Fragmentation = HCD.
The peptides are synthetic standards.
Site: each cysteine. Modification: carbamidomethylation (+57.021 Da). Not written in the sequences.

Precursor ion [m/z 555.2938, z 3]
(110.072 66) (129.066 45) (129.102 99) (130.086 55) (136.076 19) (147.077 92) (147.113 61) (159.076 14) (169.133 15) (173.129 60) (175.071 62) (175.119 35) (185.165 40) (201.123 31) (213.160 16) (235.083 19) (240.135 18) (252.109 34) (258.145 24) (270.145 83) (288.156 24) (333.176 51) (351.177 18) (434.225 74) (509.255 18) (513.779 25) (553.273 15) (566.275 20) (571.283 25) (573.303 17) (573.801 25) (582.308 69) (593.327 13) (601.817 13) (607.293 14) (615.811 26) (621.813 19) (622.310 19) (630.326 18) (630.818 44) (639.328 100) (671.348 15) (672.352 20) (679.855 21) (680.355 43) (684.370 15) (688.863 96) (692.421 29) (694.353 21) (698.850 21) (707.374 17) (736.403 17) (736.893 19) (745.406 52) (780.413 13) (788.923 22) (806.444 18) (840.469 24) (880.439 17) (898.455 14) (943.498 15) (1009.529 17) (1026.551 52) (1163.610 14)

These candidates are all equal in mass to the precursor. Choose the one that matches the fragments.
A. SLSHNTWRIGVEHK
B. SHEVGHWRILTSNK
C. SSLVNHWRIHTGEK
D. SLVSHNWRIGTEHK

Option C.

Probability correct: 0.99
Peak labels: y_10^2+ at 639.328; y_1-18 at 129.102; y_11^2+ at 688.863; a_2 at 147.077; b_3-18 at 270.145; y_4 at 434.225; y_9^2+ at 582.308; Imm-H at 110.072; b_2 at 175.071; y_1 at 147.113; internal SL-28 at 173.129; y_1-17 at 130.086; y_12^2+ at 745.406; y_8 at 1026.551; y_3 at 333.176; y_10-17^2+ at 630.818; y_11-17^2+ at 680.355; internal LV-28 at 185.165; internal NH at 252.109; internal SL at 201.123; y_5 at 571.283; y_8^2+ at 513.779; y_7 at 840.469; b_3 at 288.156; y_2-18 at 258.145; y_13^2+ at 788.923; y_11-18^2+ at 679.855; y_12-17^2+ at 736.893; internal VNH at 351.177; y_10-18^2+ at 630.326; y_9-18^2+ at 573.303; y_12-18^2+ at 736.403; y_8-17 at 1009.529; internal LV at 213.160; y_6 at 684.370; y_5-18 at 553.273; y_9 at 1163.610; internal TG at 159.076; internal HWRI at 593.327; y_13-17^2+ at 780.413